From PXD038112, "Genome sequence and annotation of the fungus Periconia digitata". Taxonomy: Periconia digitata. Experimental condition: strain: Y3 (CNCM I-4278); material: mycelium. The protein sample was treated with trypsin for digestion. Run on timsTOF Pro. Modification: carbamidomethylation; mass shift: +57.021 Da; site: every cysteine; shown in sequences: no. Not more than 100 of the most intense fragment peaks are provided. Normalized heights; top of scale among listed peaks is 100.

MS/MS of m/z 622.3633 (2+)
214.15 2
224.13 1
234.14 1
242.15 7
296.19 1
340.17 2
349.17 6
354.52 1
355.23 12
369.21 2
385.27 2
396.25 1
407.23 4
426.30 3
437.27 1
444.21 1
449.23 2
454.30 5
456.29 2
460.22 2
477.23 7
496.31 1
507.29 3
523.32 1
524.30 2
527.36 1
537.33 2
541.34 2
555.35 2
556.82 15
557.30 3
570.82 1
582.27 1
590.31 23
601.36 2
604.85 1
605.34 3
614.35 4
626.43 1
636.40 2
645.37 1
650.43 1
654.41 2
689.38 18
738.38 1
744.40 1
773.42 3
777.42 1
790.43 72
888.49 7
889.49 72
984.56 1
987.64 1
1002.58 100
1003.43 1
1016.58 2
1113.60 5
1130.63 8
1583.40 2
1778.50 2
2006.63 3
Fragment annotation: 234.14 y_2; 349.17 y_3; 477.23 y_4; 590.31 y_5; 689.38 y_6; 790.43 y_7; 889.49 y_8; 1002.58 y_9; 1130.63 y_10; 242.15 b_2; 355.23 b_3; 454.30 b_4; 555.35 b_5; 654.41 b_6; 984.56 y_9-18; 1113.60 y_10-17; 556.82 y_10-18^2; 537.33 b_5-18; 636.40 b_6-18; 214.15 a_2; 444.21 int. LQDS
Proposed peptide: LQLVTVLQDSK
Confidence: 99%
Modifications: none; Share of listed intensity explained: 83%; Bonds covered: 9 of 10; Source protein: Translocon-associated protein subunit alpha (PDIGIT_LOCUS14072, A0A9W4UTW7); Organism: Periconia digitata; Precursor neutral mass: 1242.712 Da; Residues whose order the peaks leave open: S10-K11